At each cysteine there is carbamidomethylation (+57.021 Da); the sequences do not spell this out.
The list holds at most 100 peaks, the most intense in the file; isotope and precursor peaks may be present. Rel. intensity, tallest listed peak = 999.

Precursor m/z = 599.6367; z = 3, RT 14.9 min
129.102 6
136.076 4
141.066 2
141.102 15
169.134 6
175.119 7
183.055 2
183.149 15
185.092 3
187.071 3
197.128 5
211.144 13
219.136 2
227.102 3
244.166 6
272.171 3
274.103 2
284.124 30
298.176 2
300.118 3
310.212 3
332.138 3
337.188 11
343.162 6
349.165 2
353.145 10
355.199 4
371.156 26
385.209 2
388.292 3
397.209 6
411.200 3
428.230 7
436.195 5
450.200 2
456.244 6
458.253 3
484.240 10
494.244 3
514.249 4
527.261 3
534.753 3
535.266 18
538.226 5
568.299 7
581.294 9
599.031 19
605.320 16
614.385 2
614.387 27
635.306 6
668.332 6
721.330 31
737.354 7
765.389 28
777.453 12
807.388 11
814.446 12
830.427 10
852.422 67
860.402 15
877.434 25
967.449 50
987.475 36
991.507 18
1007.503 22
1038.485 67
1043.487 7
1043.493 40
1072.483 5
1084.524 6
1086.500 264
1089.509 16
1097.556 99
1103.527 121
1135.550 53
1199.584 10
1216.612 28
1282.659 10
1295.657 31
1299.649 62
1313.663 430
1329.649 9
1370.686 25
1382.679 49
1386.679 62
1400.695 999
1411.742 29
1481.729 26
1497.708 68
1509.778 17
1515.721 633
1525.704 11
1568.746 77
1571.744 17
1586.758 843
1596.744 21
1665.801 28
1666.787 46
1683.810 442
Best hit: ISPDAPLQCAEGPKGEK, possible, 60%
Fragment assignments:
1103.527,y10
1216.612,y11
1313.663,y12
1683.810,y16
298.176,b3
484.240,b5
581.294,b6
129.102,y1-H2O
1086.500,y10-NH3
1199.584,y11-NH3
1295.657,y12-H2O
1481.729,y14-H2O
1665.801,y16-H2O
1666.787,y16-NH3
284.124,int. PDA
397.209,int. DAPL

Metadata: Organism: Homo sapiens. Sample details: strain: FreeStyle 293-F; material: purified recombinant protein complex (EXT1-EXT2); genotype: co-expression of N-terminally truncated EXT1 and EXT2 (His-tagged, secreted); extract: in-gel trypsin digest. The digesting enzyme was trypsin. The instrument in this experiment was Q Exactive.